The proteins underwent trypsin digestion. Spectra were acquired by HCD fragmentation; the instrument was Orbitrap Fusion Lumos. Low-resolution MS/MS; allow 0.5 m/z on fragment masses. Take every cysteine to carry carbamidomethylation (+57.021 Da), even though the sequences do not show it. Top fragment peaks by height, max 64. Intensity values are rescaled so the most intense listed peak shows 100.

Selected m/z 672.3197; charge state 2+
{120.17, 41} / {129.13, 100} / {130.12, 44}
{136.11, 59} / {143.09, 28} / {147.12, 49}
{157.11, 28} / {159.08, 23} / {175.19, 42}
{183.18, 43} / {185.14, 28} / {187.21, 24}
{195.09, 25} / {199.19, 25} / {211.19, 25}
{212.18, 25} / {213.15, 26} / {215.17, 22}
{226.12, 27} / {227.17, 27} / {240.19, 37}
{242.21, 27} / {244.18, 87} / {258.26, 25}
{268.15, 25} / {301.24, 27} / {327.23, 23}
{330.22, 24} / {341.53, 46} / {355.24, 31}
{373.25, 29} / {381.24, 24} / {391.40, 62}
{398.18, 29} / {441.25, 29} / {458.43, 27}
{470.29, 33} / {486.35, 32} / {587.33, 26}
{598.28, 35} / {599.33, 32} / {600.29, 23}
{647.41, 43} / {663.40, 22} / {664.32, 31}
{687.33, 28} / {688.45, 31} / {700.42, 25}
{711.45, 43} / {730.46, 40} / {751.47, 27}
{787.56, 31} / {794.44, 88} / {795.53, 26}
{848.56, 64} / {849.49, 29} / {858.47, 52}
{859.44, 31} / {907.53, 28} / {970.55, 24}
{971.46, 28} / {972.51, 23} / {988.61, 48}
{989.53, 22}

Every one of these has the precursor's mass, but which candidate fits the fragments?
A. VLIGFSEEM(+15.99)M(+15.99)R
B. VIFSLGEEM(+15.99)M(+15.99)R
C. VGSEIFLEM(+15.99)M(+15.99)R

C.

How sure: confident, 99%
Fragment matches: y1 at 175.19 | y4 at 598.28 | y5 at 711.45 | y6 at 858.47 | y7 at 971.46 | b2 at 157.11 | b3 at 244.18 | b4 at 373.25 | b5 at 486.35 | b3-H2O at 226.12 | b4-H2O at 355.24 | a2 at 129.13 | prec-H2O 2+ at 663.40 | imm(F) at 120.17 | y6 iso1 at 859.44